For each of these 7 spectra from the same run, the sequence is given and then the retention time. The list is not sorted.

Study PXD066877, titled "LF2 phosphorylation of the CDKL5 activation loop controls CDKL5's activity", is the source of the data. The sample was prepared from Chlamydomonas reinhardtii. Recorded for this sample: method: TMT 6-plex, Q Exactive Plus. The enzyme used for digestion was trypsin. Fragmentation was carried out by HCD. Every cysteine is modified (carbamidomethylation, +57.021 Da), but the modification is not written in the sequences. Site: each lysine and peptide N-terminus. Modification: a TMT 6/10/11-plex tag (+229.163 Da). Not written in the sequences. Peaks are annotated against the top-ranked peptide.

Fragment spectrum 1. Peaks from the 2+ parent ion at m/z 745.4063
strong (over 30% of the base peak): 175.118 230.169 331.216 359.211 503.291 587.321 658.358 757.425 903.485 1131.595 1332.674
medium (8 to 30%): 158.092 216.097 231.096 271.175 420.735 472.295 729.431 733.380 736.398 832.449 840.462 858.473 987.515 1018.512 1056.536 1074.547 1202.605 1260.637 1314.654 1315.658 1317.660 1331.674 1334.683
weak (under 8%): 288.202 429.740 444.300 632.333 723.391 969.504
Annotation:
m/z 175.12: y1
m/z 288.20: y2
m/z 503.29: y4
m/z 632.33: y5
m/z 733.38: y6
m/z 832.45: y7
m/z 903.49: y8
m/z 1018.51: y9
m/z 1131.60: y10
m/z 359.21: b1
m/z 472.30: b2
m/z 587.32: b3
m/z 658.36: b4
m/z 757.43: b5
m/z 858.47: b6
m/z 987.52: b7
m/z 1074.55: b8
m/z 1202.61: b9
m/z 158.09: y1-NH3
m/z 271.18: y2-NH3
m/z 840.46: b6-H2O
m/z 969.50: b7-H2O
m/z 1056.54: b8-H2O
m/z 331.22: a1
m/z 444.30: a2
m/z 729.43: a5
m/z 736.40: p-H2O^2+
m/z 216.10: internal-SQ
m/z 231.10: internal-TE
m/z 230.17: intact tag
Putative peptide: ELDAVTESQLR
Estimated probability: 0.99
Other possibilities: none
Eluted at 226.7 min

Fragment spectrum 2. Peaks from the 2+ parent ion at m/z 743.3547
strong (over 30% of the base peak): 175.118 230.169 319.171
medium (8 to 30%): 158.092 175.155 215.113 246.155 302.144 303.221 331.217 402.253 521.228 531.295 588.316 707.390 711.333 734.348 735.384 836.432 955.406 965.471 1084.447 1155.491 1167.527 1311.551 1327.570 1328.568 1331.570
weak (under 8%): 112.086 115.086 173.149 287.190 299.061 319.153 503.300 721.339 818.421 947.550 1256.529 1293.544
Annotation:
m/z 175.12: y1
m/z 319.17: y3
m/z 521.23: y5
m/z 955.41: y9
m/z 1084.45: y10
m/z 1155.49: y11
m/z 331.22: b1
m/z 402.25: b2
m/z 531.30: b3
m/z 588.32: b4
m/z 735.38: b5
m/z 836.43: b6
m/z 965.47: b7
m/z 1167.53: b9
m/z 158.09: y1-NH3
m/z 215.11: y2-NH3
m/z 302.14: y3-NH3
m/z 818.42: b6-H2O
m/z 303.22: a1
m/z 503.30: a3
m/z 707.39: a5
m/z 734.35: p-H2O^2+
m/z 112.09: Imm-R-NH3
m/z 230.17: intact tag
Putative peptide: TAEGFTESDSGR
Estimated probability: 0.99
Other possibilities: none
Eluted at 161.6 min

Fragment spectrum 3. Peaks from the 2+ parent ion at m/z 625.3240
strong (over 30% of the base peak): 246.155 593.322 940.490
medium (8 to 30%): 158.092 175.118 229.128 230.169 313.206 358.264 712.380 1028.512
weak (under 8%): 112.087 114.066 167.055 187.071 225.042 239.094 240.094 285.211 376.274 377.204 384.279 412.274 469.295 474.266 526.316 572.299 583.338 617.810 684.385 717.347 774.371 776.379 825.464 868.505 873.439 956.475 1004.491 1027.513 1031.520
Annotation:
m/z 175.12: y1
m/z 246.16: y2
m/z 474.27: y4
m/z 717.35: y7
m/z 774.37: y8
m/z 873.44: y9
m/z 377.20: b1
m/z 776.38: b6
m/z 1004.49: b8
m/z 158.09: y1-NH3
m/z 229.13: y2-NH3
m/z 412.27: b2-CH4SO
m/z 469.30: b3-CH4SO
m/z 526.32: b4-CH4SO
m/z 572.30: b4-H2O
m/z 583.34: b5-CH4SO
m/z 712.38: b6-CH4SO
m/z 825.46: b7-CH4SO
m/z 940.49: b8-CH4SO
m/z 593.32: p-CH4SO^2+
m/z 112.09: Imm-R-NH3
m/z 230.17: intact tag
Putative peptide: M[+15.9949]VGGGELDAR
Estimated probability: 0.99
Other possibilities: none
Eluted at 161.2 min

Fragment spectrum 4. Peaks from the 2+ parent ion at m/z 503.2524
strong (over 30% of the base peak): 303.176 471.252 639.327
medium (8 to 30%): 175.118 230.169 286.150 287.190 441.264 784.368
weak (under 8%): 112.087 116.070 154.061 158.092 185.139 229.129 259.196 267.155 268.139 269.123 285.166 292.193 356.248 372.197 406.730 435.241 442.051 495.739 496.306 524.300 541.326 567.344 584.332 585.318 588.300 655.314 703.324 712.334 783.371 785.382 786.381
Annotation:
m/z 175.12: y1
m/z 303.18: y2
m/z 287.19: b1
m/z 441.26: b3
m/z 588.30: b4
m/z 703.32: b5
m/z 158.09: y1-NH3
m/z 285.17: y2-H2O
m/z 286.15: y2-NH3
m/z 655.31: y6-CH4SO
m/z 524.30: b4-CH4SO
m/z 639.33: b5-CH4SO
m/z 259.20: a1
m/z 356.25: a2
m/z 471.25: p-CH4SO^2+
m/z 112.09: Imm-R-NH3
m/z 230.17: intact tag
Putative peptide: GPGM[+15.9949]DQR
Estimated probability: 0.99
Other possibilities: none
Eluted at 68.4 min

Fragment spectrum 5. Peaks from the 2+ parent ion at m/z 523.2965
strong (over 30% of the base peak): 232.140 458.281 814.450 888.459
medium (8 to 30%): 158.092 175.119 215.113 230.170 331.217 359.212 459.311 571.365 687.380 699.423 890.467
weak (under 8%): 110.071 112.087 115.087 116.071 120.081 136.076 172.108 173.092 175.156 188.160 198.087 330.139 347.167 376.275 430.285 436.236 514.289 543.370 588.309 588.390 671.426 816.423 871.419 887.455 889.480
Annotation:
m/z 175.12: y1
m/z 232.14: y2
m/z 347.17: y3
m/z 588.31: y5
m/z 687.38: y6
m/z 359.21: b1
m/z 458.28: b2
m/z 571.37: b3
m/z 699.42: b4
m/z 814.45: b5
m/z 158.09: y1-NH3
m/z 215.11: y2-NH3
m/z 330.14: y3-NH3
m/z 331.22: a1
m/z 430.29: a2
m/z 543.37: a3
m/z 671.43: a4
m/z 514.29: p-H2O^2+
m/z 112.09: Imm-R-NH3
m/z 230.17: intact tag
Putative peptide: EVLQDGR
Estimated probability: 0.99
Other possibilities: none
Eluted at 144.3 min

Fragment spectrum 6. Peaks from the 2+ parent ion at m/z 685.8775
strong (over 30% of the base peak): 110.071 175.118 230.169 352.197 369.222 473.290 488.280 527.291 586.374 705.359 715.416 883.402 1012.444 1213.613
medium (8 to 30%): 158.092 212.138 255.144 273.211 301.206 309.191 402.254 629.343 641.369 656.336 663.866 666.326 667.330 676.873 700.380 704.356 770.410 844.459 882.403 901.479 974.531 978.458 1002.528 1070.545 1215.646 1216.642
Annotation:
m/z 175.12: y1
m/z 369.22: y3
m/z 527.29: y5
m/z 656.34: y6
m/z 1070.55: y10
m/z 301.21: b1
m/z 402.25: b2
m/z 473.29: b3
m/z 586.37: b4
m/z 715.42: b5
m/z 844.46: b6
m/z 901.48: b7
m/z 1002.53: b8
m/z 158.09: y1-NH3
m/z 255.14: y2-NH3
m/z 352.20: y3-NH3
m/z 273.21: a1
m/z 974.53: a8
m/z 676.87: p-H2O^2+
m/z 230.17: intact tag
Putative peptide: ATALEEGTPPR
Estimated probability: 0.99
Other possibilities: none
Likely also present: YTGDTDEIAR, charge 2, m/z 685.34; its peaks: y4 488.28, b4 666.33, y6 704.36, b6 882.40
Eluted at 179.9 min

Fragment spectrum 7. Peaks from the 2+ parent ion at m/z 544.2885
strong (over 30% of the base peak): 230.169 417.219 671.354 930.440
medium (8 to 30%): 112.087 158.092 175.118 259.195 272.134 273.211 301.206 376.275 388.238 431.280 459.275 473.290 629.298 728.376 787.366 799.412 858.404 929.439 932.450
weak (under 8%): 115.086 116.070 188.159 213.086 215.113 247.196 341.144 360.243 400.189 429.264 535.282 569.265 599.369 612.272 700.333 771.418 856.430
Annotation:
m/z 175.12: y1
m/z 417.22: y5
m/z 629.30: y7
m/z 700.33: y8
m/z 787.37: y9
m/z 301.21: b1
m/z 388.24: b2
m/z 459.28: b3
m/z 671.35: b5
m/z 728.38: b6
m/z 799.41: b7
m/z 856.43: b8
m/z 158.09: y1-NH3
m/z 215.11: y2-NH3
m/z 272.13: y3-NH3
m/z 400.19: y5-NH3
m/z 612.27: y7-NH3
m/z 273.21: a1
m/z 360.24: a2
m/z 431.28: a3
m/z 771.42: a7
m/z 535.28: p-H2O^2+
m/z 213.09: internal-PD
m/z 341.14: internal-APDG
m/z 112.09: Imm-R-NH3
m/z 230.17: intact tag
Putative peptide: ASAPDGAGGR
Estimated probability: 0.99
Other possibilities: none
Eluted at 94.6 min